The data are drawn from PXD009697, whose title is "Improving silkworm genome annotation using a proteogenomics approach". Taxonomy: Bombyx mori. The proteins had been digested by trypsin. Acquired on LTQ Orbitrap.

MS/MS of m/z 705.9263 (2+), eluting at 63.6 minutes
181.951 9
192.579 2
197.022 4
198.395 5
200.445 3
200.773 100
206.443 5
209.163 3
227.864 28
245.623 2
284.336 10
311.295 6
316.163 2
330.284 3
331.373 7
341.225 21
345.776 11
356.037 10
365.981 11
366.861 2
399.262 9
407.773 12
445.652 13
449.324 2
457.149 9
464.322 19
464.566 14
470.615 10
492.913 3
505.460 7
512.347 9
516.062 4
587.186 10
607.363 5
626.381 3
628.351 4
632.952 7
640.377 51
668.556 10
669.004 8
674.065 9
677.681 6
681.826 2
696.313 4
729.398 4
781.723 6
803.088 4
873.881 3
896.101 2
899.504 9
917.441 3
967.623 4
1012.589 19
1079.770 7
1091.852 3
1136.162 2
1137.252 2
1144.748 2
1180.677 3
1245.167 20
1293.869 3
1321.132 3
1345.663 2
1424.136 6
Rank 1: GMAALALTGLLPAVL
Probability correct: 80%
Lower-ranked matches: -
Fragment ions:
399.262 y4
512.347 y5
967.623 y10
628.351 b7
729.398 b8
899.504 b10
1012.589 b11
1180.677 b13